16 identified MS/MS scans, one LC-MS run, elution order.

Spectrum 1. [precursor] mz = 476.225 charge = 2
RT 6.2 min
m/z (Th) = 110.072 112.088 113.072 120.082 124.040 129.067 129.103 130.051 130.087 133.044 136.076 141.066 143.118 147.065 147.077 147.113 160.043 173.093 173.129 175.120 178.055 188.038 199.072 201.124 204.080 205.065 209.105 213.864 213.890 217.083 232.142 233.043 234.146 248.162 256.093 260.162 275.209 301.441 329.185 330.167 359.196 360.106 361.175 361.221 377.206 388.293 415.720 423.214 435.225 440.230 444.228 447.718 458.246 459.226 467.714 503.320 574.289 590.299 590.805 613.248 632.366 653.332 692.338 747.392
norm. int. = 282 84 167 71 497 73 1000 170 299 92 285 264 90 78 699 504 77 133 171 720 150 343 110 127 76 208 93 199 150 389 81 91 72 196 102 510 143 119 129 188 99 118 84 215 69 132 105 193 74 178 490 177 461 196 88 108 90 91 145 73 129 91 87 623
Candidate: GM(ox)DEDLKK
Reliability: almost certain, 99%
Peak identities: {"129.10": "y1-H2O", "130.09": "y1-NH3", "141.07": "b2-CH4SO", "147.11": "y1", "205.07": "b2", "256.09": "b3-CH4SO", "275.21": "y2", "388.29": "y3", "415.72": "y7-CH4SO^2", "444.23": "precursor-CH4SO^2", "447.72": "y7^2", "467.71": "precursor-NH3^2", "503.32": "y4", "613.25": "b6-CH4SO", "632.37": "y5", "747.39": "y6"}

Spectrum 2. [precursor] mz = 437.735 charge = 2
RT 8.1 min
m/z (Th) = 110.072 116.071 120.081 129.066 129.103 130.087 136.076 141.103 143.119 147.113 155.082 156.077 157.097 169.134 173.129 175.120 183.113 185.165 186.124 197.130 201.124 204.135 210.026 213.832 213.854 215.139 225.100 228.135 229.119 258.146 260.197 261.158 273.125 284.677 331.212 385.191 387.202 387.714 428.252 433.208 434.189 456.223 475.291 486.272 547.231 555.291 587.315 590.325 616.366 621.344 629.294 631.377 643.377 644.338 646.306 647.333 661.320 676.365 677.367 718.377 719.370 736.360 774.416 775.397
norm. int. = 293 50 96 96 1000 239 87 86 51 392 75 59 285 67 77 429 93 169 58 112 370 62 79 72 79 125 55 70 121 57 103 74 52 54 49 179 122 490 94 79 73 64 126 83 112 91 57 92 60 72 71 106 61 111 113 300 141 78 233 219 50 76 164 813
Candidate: VGAGDSQIK
Reliability: almost certain, 99%
Peak identities: {"129.10": "a2", "130.09": "y1-NH3", "147.11": "y1", "157.10": "b2", "228.14": "b3", "260.20": "y2", "475.29": "y4", "647.33": "y6", "718.38": "y7", "775.40": "y8"}

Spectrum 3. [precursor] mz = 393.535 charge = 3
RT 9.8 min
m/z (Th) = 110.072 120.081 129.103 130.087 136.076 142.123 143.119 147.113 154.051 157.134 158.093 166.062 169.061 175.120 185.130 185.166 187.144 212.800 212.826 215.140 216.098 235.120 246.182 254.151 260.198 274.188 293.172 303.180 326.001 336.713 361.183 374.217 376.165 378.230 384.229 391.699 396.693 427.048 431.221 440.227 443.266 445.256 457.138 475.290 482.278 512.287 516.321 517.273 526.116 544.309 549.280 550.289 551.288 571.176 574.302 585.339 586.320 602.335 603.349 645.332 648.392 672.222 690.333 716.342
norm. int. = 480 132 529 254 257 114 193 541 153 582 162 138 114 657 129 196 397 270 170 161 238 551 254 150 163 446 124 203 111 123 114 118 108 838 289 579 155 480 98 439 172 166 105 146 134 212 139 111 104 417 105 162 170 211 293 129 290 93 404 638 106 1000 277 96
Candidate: EGIPHAEAAQR
Reliability: almost certain, 99%
Peak identities: {"110.07": "H immonium", "158.09": "y1-NH3", "169.06": "b2-H2O", "175.12": "y1", "303.18": "y2", "374.22": "y3", "391.70": "y7^2", "431.22": "y8-H2O^2", "440.23": "y8^2", "445.26": "y4", "574.30": "y5", "645.33": "y6", "716.34": "b7-H2O"}

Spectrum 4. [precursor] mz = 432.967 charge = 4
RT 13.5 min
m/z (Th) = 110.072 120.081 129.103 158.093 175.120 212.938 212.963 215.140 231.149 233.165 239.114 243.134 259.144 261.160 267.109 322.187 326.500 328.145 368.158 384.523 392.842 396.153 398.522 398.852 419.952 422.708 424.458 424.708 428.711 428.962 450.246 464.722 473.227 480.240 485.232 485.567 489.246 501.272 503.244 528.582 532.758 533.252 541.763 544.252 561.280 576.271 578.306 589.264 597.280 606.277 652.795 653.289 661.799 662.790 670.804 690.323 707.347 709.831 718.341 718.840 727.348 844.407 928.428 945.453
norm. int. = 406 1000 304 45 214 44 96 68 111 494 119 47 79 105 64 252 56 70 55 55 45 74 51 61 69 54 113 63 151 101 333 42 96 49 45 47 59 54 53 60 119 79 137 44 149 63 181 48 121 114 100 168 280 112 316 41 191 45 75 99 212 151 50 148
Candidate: KFLEEHTHEQQFR
Reliability: almost certain, 99%
Peak identities: {"110.07": "H immonium", "120.08": "F immonium", "158.09": "y1-NH3", "175.12": "y1", "215.14": "LE-CO internal", "233.17": "FL-CO internal", "239.11": "HT internal", "243.13": "LE internal", "259.14": "b2-NH3", "261.16": "FL internal", "267.11": "EH internal", "322.19": "y2", "368.16": "EHT internal", "384.52": "b9^3", "396.15": "EEH internal", "422.71": "y6^2", "428.71": "precursor-NH3^4", "428.96": "precursor-NH3^4 iso1", "450.25": "y3", "464.72": "y7-NH3^2", "473.23": "y7^2", "485.23": "y11^3", "485.57": "y11^3 iso1", "501.27": "b4-NH3", "503.24": "b8-NH3^2", "532.76": "y8-H2O^2", "533.25": "y8-NH3^2", "541.76": "y8^2", "561.28": "y4-NH3", "578.31": "y4", "597.28": "y9-H2O^2", "606.28": "y9^2", "661.80": "y10-H2O^2", "670.80": "y10^2", "690.32": "y5-NH3", "707.35": "y5", "718.34": "y11-H2O^2", "718.84": "y11-NH3^2", "727.35": "y11^2", "844.41": "y6", "928.43": "y7-NH3", "945.45": "y7"}

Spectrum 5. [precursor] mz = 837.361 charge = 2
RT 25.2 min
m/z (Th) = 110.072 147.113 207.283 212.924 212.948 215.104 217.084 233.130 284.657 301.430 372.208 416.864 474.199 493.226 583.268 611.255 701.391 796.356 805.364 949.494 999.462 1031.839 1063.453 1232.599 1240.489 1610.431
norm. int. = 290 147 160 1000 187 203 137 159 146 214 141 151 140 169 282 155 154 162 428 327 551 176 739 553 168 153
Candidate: DVVC(cam)HPTAWDM(ox)GNR
Reliability: highly likely, 90%
Peak identities: {"110.07": "H immonium", "215.10": "b2", "474.20": "b4", "493.23": "y4", "611.26": "b5", "999.46": "y9-CH4SO", "1063.45": "y9"}

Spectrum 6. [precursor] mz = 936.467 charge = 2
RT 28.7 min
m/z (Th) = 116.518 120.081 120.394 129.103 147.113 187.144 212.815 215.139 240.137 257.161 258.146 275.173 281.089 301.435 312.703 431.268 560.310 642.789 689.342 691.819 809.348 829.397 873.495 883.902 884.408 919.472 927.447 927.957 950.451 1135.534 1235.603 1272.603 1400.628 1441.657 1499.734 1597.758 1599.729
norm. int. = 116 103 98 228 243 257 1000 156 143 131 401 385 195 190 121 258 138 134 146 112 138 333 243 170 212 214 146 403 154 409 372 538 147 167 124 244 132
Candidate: TLGSLQHGQFNEEGVQK
Reliability: almost certain, 99%
Peak identities: {"120.08": "F immonium", "129.10": "y1-H2O", "147.11": "y1", "187.14": "a2", "215.14": "b2", "257.16": "y2-H2O", "258.15": "y2-NH3", "275.17": "y2", "431.27": "y4", "560.31": "y5", "689.34": "y6", "691.82": "y12-H2O^2", "829.40": "y15^2", "927.45": "precursor-H2O^2", "927.96": "precursor-NH3^2", "950.45": "y8", "1135.53": "y10", "1272.60": "y11", "1400.63": "y12", "1441.66": "b13", "1597.76": "b15"}

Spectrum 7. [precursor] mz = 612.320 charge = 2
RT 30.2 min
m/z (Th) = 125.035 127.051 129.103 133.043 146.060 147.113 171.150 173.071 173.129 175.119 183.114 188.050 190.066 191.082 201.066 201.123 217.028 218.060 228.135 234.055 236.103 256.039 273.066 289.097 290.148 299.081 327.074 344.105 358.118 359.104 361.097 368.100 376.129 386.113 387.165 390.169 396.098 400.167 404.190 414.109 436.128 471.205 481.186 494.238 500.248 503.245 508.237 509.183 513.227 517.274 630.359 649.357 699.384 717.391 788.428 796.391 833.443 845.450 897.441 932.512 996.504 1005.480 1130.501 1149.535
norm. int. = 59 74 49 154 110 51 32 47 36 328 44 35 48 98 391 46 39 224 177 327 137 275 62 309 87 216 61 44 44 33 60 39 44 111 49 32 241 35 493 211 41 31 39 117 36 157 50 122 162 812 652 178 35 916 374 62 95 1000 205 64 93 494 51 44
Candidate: AGVVTM(ox)PEYLK
Reliability: highly likely, 90%
Peak identities: {"129.10": "y1-H2O", "147.11": "y1", "228.14": "b3", "649.36": "y5", "796.39": "y6", "833.44": "y7-CH4SO", "897.44": "y7", "932.51": "y8-CH4SO", "996.50": "y8"}

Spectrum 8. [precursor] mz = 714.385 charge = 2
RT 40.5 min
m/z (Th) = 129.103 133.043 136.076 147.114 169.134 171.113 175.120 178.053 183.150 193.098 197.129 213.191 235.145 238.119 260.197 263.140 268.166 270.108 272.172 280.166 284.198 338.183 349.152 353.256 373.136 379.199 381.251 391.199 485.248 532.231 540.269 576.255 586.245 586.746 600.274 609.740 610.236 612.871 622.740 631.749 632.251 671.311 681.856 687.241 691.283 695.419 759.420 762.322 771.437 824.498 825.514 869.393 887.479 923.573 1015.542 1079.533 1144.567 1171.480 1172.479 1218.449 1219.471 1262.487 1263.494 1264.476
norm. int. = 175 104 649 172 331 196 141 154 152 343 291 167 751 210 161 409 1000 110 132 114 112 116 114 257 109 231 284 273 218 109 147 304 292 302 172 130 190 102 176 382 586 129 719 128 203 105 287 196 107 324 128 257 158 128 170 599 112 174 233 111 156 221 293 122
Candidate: VALEQQGALM(ox)VPR
Reliability: highly likely, 90%
Peak identities: {"171.11": "b2", "175.12": "y1", "272.17": "y2", "284.20": "b3", "695.42": "y7-CH4SO", "759.42": "y7", "887.48": "y8", "1015.54": "y9"}

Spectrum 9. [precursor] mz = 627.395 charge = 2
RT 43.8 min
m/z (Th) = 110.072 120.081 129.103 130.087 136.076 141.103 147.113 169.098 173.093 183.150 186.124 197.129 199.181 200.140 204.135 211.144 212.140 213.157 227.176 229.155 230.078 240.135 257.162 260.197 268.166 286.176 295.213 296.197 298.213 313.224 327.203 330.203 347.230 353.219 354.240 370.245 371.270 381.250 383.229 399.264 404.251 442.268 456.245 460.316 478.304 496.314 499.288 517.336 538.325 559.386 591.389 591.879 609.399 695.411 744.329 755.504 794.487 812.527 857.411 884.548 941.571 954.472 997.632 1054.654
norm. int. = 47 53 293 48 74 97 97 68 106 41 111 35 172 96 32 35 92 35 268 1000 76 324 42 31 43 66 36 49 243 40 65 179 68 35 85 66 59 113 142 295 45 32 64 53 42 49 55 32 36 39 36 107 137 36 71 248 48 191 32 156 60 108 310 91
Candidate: AKLELAAVPTIK
Reliability: highly likely, 90%
Peak identities: {"129.10": "y1-H2O", "130.09": "y1-NH3", "147.11": "y1", "200.14": "b2", "260.20": "y2", "295.21": "b3-H2O", "296.20": "b3-NH3", "313.22": "b3", "442.27": "b4", "538.33": "b5-NH3", "591.88": "y11^2", "812.53": "y8", "941.57": "y9", "1054.65": "y10"}

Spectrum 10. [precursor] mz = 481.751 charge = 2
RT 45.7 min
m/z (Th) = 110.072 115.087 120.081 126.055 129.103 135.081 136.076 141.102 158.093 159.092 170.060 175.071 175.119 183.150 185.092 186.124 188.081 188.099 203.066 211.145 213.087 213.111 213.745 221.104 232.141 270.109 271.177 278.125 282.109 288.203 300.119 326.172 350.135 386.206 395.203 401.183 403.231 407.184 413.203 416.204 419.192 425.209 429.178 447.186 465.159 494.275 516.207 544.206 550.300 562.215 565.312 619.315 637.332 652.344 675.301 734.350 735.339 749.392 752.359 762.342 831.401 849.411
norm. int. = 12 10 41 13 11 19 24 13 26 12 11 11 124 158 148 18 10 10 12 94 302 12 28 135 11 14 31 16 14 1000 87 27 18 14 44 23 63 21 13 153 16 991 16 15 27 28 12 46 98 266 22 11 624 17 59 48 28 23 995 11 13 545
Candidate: LPDSFDLR
Reliability: almost certain, 99%
Peak identities: {"120.08": "F immonium", "158.09": "y1-NH3", "175.07": "DS-CO internal", "175.12": "y1", "183.15": "a2", "185.09": "PD-CO internal", "203.07": "DS internal", "211.15": "b2", "213.09": "PD internal", "271.18": "y2-NH3", "282.11": "PDS-H2O internal", "288.20": "y2", "300.12": "PDS internal", "326.17": "b3", "350.14": "DSF internal", "386.21": "y3-NH3", "403.23": "y3", "413.20": "b4", "416.20": "y7-H2O^2", "425.21": "y7^2", "447.19": "PDSF internal", "465.16": "DSFD internal", "550.30": "y4", "562.22": "PDSFD internal", "619.32": "y5-H2O", "637.33": "y5", "675.30": "b6", "734.35": "y6-H2O", "735.34": "y6-NH3", "752.36": "y6", "831.40": "y7-H2O", "849.41": "y7"}

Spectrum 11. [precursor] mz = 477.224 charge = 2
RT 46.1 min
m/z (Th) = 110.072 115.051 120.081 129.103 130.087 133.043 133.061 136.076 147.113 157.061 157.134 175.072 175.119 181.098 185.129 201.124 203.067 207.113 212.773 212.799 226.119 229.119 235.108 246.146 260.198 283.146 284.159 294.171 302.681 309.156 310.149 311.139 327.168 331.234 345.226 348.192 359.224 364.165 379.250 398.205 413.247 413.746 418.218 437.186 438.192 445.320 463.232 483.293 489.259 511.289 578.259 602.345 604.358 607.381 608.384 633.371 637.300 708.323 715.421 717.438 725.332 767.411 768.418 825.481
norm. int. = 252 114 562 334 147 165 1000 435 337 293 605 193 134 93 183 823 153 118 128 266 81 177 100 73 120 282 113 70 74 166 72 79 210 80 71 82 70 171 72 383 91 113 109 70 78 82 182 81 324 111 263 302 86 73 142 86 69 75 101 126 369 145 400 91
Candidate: DLFDVC(cam)GK
Reliability: almost certain, 99%
Peak identities: {"120.08": "F immonium", "129.10": "y1-H2O", "130.09": "y1-NH3", "133.04": "C(cam) immonium", "147.11": "y1", "201.12": "a2", "229.12": "b2", "348.19": "a3", "364.17": "y3", "463.23": "y4", "578.26": "y5", "725.33": "y6"}
Probable second peptide in the scan: KIHPQIIIAGWR, 3+, precursor 477.96. Ions: y1 175.12, y3 418.22, y4 489.26, y5 602.35, b5 604.36, y6 715.42, b6 717.44

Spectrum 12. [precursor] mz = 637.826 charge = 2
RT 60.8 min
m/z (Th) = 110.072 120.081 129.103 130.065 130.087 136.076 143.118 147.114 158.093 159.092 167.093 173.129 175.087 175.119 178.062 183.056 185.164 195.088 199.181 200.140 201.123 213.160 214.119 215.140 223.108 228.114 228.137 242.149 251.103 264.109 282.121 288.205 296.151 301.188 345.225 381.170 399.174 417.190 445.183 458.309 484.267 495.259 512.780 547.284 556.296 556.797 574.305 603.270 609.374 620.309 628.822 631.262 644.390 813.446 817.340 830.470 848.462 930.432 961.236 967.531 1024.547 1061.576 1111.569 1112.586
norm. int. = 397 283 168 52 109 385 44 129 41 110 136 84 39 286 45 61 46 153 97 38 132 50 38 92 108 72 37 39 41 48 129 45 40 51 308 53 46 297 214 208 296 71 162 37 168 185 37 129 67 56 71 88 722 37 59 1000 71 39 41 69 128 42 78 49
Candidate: YSGHWWIGLR
Reliability: almost certain, 99%
Peak identities: {"110.07": "H immonium", "136.08": "Y immonium", "158.09": "y1-NH3", "159.09": "W immonium", "167.09": "GH-CO internal", "175.12": "y1", "195.09": "GH internal", "223.11": "a2", "251.10": "b2", "264.11": "SGH-H2O internal", "282.12": "SGH internal", "288.21": "y2", "345.23": "y3", "381.17": "GHW internal", "417.19": "a4", "445.18": "b4", "458.31": "y4", "484.27": "y7^2", "512.78": "y8^2", "547.28": "y9-H2O^2", "556.30": "y9^2", "556.80": "y9^2 iso1", "603.27": "a5", "628.82": "precursor-H2O^2", "631.26": "b5", "644.39": "y5", "813.45": "y6-NH3", "817.34": "b6", "830.47": "y6", "930.43": "b7", "967.53": "y7", "1024.55": "y8", "1111.57": "y9"}

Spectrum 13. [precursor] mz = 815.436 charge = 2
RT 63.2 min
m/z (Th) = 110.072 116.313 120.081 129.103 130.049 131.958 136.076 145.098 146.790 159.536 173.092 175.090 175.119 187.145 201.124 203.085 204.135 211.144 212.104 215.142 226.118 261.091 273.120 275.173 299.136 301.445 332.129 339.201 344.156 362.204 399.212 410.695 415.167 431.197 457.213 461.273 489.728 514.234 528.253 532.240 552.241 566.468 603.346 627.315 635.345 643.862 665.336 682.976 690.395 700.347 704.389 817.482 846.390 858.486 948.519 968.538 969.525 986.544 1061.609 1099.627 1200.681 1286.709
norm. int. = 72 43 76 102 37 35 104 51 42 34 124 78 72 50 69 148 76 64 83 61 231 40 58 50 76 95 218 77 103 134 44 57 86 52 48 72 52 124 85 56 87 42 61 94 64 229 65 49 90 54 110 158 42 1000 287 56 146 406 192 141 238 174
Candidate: ATGNPQLMLTAAVSAGK
Reliability: almost certain, 99%
Peak identities: {"129.10": "y1-H2O", "145.10": "a2", "173.09": "b2", "204.14": "y2", "212.10": "b3-H2O", "273.12": "TGN internal", "275.17": "y3", "339.20": "PQL internal", "344.16": "b4", "362.20": "y4", "461.27": "y5", "552.24": "b6-NH3", "603.35": "y7", "635.35": "y13-NH3^2", "643.86": "y13^2", "704.39": "y8", "817.48": "y9", "948.52": "y10", "1061.61": "y11", "1286.71": "y13"}

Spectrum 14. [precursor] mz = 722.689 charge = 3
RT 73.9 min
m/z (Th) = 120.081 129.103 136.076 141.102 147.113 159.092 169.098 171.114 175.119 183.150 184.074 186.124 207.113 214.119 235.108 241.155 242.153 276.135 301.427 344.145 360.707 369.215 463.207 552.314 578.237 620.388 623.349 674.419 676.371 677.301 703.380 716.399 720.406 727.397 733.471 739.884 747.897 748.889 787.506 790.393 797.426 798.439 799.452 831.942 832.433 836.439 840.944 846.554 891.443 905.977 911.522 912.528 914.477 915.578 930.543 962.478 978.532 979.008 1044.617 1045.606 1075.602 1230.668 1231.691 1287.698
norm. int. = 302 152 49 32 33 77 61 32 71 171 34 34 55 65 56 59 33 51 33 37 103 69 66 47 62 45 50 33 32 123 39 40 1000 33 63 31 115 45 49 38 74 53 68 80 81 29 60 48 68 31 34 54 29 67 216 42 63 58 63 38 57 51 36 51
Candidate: DDLFNTNATIVATLVDGC(cam)AR
Reliability: highly likely, 90%
Peak identities: {"120.08": "F immonium", "175.12": "y1", "344.15": "b3", "463.21": "y4", "578.24": "y5", "677.30": "y6", "790.39": "y7", "891.44": "y8", "962.48": "y9"}
Probable second peptide in the scan: KAHGILLLNSNAM(ox)DVSFQPIPALTYR, 4+, precursor 722.14. Ions: y4 552.31, b6 620.39, y5 623.35, y6 720.41, b7 733.47, b8 846.55, y8 930.54

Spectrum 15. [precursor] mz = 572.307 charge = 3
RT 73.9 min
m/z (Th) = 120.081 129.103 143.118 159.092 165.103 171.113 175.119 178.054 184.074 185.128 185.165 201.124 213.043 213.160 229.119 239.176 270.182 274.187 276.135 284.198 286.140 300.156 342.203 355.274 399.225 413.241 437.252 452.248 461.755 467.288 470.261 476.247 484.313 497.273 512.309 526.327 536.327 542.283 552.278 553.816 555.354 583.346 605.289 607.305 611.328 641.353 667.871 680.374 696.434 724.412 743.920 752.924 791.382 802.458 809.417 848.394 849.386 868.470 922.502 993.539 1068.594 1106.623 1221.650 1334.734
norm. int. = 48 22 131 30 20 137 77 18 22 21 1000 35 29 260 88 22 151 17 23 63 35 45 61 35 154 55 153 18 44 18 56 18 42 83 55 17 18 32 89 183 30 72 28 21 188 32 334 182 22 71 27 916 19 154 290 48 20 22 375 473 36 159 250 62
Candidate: VELAEVILGWETNNK
Reliability: highly likely, 90%
Peak identities: {"129.10": "y1-H2O", "159.09": "W immonium", "201.12": "a2", "229.12": "b2", "342.20": "b3", "413.24": "b4", "476.25": "y4", "542.28": "b5", "605.29": "y5", "641.35": "b6", "848.39": "y7", "1221.65": "b11-H2O"}
Probable second peptide in the scan: LVGLLDLALEKDYVR, 3+, precursor 573.00. Ions: y1 175.12, b2 213.16, b3 270.18, y2 274.19, y3 437.25, y4 552.28, y5 680.37, y6 809.42, y7 922.50, y8 993.54, y9 1106.62, y11 1334.73

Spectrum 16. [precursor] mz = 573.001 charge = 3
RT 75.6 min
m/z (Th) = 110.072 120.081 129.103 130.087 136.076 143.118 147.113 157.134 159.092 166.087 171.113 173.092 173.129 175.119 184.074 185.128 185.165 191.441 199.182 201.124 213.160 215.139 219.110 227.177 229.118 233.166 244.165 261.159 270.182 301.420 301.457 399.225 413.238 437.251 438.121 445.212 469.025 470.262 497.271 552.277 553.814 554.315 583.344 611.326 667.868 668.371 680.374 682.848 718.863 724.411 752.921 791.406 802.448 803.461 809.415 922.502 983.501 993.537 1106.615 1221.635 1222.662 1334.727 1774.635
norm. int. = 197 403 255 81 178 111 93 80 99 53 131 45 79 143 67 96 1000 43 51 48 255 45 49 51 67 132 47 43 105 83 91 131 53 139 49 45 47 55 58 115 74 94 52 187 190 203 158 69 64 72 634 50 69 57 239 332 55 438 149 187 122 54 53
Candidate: LVGLLDLALEKDYVR
Reliability: almost certain, 99%
Peak identities: {"136.08": "Y immonium", "143.12": "GL-CO internal", "157.13": "LA-CO internal", "171.11": "GL internal", "175.12": "y1", "185.13": "LA internal", "185.17": "a2", "199.18": "LL-CO internal", "201.12": "LD-CO internal", "213.16": "b2", "227.18": "LL internal", "229.12": "LD internal", "270.18": "b3", "399.23": "GLLD internal", "413.24": "LDLA internal", "437.25": "y3", "497.27": "y8^2", "552.28": "y4", "553.81": "y9^2", "554.32": "y9^2 iso1", "611.33": "y10^2", "667.87": "y11^2", "668.37": "y11^2 iso1", "680.37": "y5", "724.41": "y12^2", "752.92": "y13^2", "791.41": "y6-H2O", "802.45": "y14^2", "809.42": "y6", "922.50": "y7", "993.54": "y8", "1106.62": "y9", "1221.64": "y10", "1334.73": "y11"}

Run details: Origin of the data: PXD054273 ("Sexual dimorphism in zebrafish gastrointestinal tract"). Sampled organism(s): Danio rerio. Sample conditions: material: gastrointestinal tract. The peptides come from proteins digested with trypsin. MS instrument: Q Exactive HF | fragmentation: HCD.